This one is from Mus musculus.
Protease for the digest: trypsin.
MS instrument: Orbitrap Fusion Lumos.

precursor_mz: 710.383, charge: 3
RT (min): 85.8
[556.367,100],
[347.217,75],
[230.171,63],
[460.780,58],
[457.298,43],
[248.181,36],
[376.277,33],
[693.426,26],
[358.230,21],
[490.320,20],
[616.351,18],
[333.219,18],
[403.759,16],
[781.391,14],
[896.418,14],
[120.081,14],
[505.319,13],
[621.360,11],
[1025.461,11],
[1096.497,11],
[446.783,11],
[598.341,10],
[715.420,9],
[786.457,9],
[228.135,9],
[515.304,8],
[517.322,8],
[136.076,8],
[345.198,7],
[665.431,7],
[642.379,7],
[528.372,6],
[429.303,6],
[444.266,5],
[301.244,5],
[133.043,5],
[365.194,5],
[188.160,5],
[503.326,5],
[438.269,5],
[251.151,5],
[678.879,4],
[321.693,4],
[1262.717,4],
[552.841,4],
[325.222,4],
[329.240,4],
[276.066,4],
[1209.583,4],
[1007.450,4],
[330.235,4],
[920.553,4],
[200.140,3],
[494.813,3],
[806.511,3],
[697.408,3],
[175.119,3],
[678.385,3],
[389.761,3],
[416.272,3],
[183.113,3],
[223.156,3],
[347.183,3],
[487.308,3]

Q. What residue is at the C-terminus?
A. K = lysine.

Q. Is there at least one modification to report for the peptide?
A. Yes, the peptide is modified: a TMT 6/10/11-plex tag on the N-terminus, carbamidomethylation on C11 and a TMT 6/10/11-plex tag on K14.

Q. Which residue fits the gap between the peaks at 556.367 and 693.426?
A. The step is 137.059; histidine (H) has residue mass 137.059 and matches it.

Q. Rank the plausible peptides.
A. {"[TMT6plex]-QVVHLNLAEDC[Carbamidomethyl]MNK[TMT6plex]": 0.99}

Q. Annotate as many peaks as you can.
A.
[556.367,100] b3,
[347.217,75] b4++,
[230.171,63] cleaved tag,
[460.780,58] b6++,
[457.298,43] b2,
[248.181,36] ?,
[376.277,33] y1,
[693.426,26] b4,
[358.230,21] b1,
[490.320,20] y2,
[616.351,18] ?,
[333.219,18] ?,
[403.759,16] b5++,
[781.391,14] y4,
[896.418,14] y5,
[120.081,14] ?,
[505.319,13] ?,
[621.360,11] y3,
[1025.461,11] y6,
[1096.497,11] y7,
[446.783,11] ?,
[598.341,10] ?,
[715.420,9] ?,
[786.457,9] ?,
[228.135,9] LN internal,
[515.304,8] ?,
[517.322,8] b7++,
[136.076,8] ?,
[345.198,7] ?,
[665.431,7] a4,
[642.379,7] ?,
[528.372,6] a3,
[429.303,6] a2,
[444.266,5] ?,
[301.244,5] ?,
[133.043,5] Imm-C(cam),
[365.194,5] HLN internal,
[188.160,5] ?,
[503.326,5] ?,
[438.269,5] ?,
[251.151,5] HL internal,
[678.879,4] ?,
[321.693,4] ?,
[1262.717,4] ?,
[552.841,4] b8++,
[325.222,4] ?,
[329.240,4] ?,
[276.066,4] DC[Carbamidomethyl] internal,
[1209.583,4] y8,
[1007.450,4] y6-H2O,
[330.235,4] a1,
[920.553,4] b6,
[200.140,3] LN-CO internal,
[494.813,3] ?,
[806.511,3] b5,
[697.408,3] ?,
[175.119,3] ?,
[678.385,3] ?,
[389.761,3] ?,
[416.272,3] ?,
[183.113,3] ?,
[223.156,3] HL-CO internal,
[347.183,3] ?,
[487.308,3] ?

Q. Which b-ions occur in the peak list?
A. b1, b2, b3, b4, b5, b6, b7 and b8.

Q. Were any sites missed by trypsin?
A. No missed cleavages.